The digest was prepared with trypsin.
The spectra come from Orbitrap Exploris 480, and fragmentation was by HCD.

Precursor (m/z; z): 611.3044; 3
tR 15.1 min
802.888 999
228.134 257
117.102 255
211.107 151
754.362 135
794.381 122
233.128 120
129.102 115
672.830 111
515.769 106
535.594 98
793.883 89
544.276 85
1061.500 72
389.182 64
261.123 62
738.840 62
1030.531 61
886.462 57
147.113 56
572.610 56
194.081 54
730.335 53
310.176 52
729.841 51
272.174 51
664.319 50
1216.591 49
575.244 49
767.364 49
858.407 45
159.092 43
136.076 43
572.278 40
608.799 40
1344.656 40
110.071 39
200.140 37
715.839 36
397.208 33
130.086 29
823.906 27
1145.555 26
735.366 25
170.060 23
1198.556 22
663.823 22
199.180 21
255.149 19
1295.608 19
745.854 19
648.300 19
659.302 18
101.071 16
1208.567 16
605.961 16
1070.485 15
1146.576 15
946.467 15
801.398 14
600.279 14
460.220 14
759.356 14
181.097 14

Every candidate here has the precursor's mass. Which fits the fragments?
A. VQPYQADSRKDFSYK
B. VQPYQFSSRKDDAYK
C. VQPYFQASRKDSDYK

Choose A, VQPYQADSRKDFSYK.

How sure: 99%
Peak identities:
802.888: y13++
228.134: b2+
211.107: b2-NH3+
754.362: y12++
794.381: y13-NH3++
233.128: PY-CO internal
129.102: y1-H2O+
672.830: y11++
515.769: y8++
535.594: y13+++
793.883: y13-H2O++
544.276: y4+
389.182: QPY internal
261.123: PY internal
1030.531: y8+
147.113: y1+
310.176: y2+
664.319: y11-NH3++
1216.591: y10+
575.244: PYQAD internal
858.407: y14-NH3++
136.076: immonium Y
608.799: y10++
1344.656: y11+
200.140: a2+
397.208: y3+
130.086: y1-NH3+
1145.555: y9+
663.823: y11-H2O++
745.854: y12-NH3++
659.302: y5+
101.071: immonium Q
460.220: PYQA internal